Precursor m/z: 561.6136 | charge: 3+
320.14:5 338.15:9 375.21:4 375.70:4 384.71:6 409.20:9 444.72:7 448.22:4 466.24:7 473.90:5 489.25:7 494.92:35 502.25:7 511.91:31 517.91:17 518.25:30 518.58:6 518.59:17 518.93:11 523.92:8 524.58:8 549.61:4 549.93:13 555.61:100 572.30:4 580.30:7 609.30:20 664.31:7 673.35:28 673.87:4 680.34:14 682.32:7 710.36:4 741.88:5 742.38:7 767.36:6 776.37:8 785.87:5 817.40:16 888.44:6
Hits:
- EAHKSEIAHRYNDL | 99%
Theoretical neutral mass: 1681.8172 Da
Precursor error: +1.0 ppm
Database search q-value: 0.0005
Source protein: Albumin (Alb, P07724)
Position in protein: 25-38
Observed mass: 1681.819 Da
Annotated peaks: precursor-H2O 3+ at 555.61, y12 3+ at 494.92, y11 2+ at 673.35, y10 2+ at 609.30, y6 at 817.40, y5 at 680.34, y6 2+ at 409.20, b3 at 338.15, b13 2+ at 776.37, b9 2+ at 502.25, b10 2+ at 580.30, b4 at 466.24, y12 2+ 13C at 742.38, b6-H2O at 664.31, y7 2+ at 444.72, b6 at 682.32, b13-H2O 2+ at 767.36, y7 at 888.44, y12 2+ at 741.88, b3-H2O at 320.14, b4-H2O at 448.22

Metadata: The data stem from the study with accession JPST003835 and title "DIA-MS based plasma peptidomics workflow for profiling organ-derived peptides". The sample analysed here came from Mus musculus. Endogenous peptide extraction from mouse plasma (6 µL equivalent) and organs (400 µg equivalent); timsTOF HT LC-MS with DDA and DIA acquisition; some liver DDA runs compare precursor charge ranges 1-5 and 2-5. Sample details: material: plasma; extract: endogenous peptide extract. Was there a digestion step? No, the peptides were measured without protease treatment. Instrument: timsTOF HT.